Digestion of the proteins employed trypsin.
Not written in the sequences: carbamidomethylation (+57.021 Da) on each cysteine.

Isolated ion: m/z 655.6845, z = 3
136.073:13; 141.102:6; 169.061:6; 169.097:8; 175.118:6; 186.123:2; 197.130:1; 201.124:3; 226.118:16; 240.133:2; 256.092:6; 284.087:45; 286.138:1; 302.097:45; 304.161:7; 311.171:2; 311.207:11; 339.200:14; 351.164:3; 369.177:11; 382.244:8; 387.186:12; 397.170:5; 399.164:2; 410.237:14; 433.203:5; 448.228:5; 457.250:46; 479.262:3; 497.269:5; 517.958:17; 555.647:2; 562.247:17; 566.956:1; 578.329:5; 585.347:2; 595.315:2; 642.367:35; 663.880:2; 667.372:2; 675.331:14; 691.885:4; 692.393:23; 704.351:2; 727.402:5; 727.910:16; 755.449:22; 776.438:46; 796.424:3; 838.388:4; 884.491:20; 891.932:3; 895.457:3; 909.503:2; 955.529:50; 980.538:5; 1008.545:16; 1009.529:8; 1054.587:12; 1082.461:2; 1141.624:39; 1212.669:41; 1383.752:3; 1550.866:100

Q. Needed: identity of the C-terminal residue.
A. That is arginine (R).

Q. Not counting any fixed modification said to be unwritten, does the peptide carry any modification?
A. No reportable modification.

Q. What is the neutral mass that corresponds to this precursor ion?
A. Using (m/z − 1.00728) × 3, the mass is 1964.032 Da.

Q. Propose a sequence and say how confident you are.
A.
1. EGDLPAGLASVAELGKPGQR [secure, 99%]

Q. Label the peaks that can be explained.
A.
* 141.102 = int(PA-CO)
* 169.061 = b2-H2O
* 169.097 = int(PA)
* 175.118 = y1
* 186.123 = int(GK)
* 226.118 = int(PAG)
* 284.087 = b3-H2O
* 286.138 = int(GDL)
* 302.097 = b3
* 339.200 = int(LPAG)
* 387.186 = int(SVAE)
* 397.170 = b4-H2O
* 410.237 = int(PAGLA)
* 457.250 = y4
* 497.269 = int(PAGLAS)
* 585.347 = y5
* 642.367 = y6
* 691.885 = y14^2+
* 727.402 = y15^2+
* 755.449 = y7
* 884.491 = y8
* 909.503 = y19-H2O^2+
* 955.529 = y9
* 1054.587 = y10
* 1141.624 = y11
* 1212.669 = y12
* 1550.866 = y16

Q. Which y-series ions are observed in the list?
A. y1, y4, y5, y6, y7, y8, y9, y10, y11, y12, y14, y15 and y16.

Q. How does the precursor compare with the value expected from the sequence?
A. The error is -0.5 ppm relative to the theoretical m/z of 655.6848.